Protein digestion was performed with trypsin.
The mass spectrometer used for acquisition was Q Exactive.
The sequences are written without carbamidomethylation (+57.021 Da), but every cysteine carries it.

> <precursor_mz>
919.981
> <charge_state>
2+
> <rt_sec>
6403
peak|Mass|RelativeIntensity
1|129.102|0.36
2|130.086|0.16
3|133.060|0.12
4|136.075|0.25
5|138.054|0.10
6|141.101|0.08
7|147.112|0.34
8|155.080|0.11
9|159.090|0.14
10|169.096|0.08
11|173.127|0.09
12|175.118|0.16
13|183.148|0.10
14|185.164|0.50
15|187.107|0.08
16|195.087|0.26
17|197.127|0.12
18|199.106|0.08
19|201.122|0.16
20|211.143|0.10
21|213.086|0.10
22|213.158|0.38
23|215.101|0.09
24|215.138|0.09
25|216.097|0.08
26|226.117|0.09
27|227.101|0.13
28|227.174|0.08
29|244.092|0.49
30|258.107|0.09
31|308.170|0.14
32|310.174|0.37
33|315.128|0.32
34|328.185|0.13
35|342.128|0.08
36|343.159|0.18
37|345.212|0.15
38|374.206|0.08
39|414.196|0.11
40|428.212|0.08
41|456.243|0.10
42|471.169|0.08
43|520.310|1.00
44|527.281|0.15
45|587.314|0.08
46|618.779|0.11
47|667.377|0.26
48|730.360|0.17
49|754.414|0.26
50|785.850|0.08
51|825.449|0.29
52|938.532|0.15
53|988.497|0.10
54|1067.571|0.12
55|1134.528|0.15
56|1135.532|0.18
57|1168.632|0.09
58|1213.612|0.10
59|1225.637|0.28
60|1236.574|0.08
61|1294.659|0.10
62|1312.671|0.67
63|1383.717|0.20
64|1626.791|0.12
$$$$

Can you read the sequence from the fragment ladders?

The uncharged mass of the precursor at m/z 919.981 (2+) is 1837.947 Da.

y series, C-terminal residue first, counted from water plus a proton (19.018):
y1 147.112: +128.094 = K
y2 310.174: +163.062 = Y
y4 520.310: +210.136 = a gap, perhaps L/I + P
y5 667.377: +147.067 = F
y6 754.414: +87.037 = S
y7 825.449: +71.035 = A
y8 938.532: +113.083 = L/I
y9 1067.571: +129.039 = E
y11 1225.637: +158.066 = a gap, perhaps A + S, or G + T
y12 1312.671: +87.034 = S
y13 1383.717: +71.046 = A
y15 1626.791: +243.074 = a gap, perhaps D + Q, or E + N
From the last y ion to the whole peptide (MH+): 212.16 = a gap, perhaps L/I + V

b series from the N-terminal end, starting value H+ (1.007):
b2 213.158: +212.151 = a gap, perhaps L/I + V
b3 328.185: +115.027 = D
b4 456.243: +128.058 = Q
b5 527.281: +71.038 = A

These steps get as far as <gap 212.151>DQAS<gap 158.066>ELASF<gap 210.136>YK, leaving the gaps open. Leu and Ile weigh the same, so both are written L.

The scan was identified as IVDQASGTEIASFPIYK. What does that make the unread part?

The gap of 212.151 is IV, calculated 212.152.
The gap of 158.066 is GT, calculated 158.069.
The gap of 210.136 is PI, calculated 210.137.
Its calculated mass is 1837.946 Da, and the precursor gives 1837.947.

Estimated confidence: near certain
Annotated peaks:
y1-H2O 129.102
y1-NH3 130.086
Imm-Y 136.075
y1 147.112
int. PI-CO 183.148
a2 185.164
int. VD-CO 187.107
int. PI 211.143
b2 213.158
int. VD 215.101
int. ASG 216.097
int. DQ 244.092
y2 310.174
int. DQA 315.128
b3 328.185
int. VDQ 343.159
int. PIY 374.206
int. VDQA 414.196
b4 456.243
y4 520.310
b5 527.281
y5 667.377
y6 754.414
y7 825.449
y8 938.532
y9 1067.571
y11 1225.637
y12-H2O 1294.659
y12 1312.671
y13 1383.717
y15 1626.791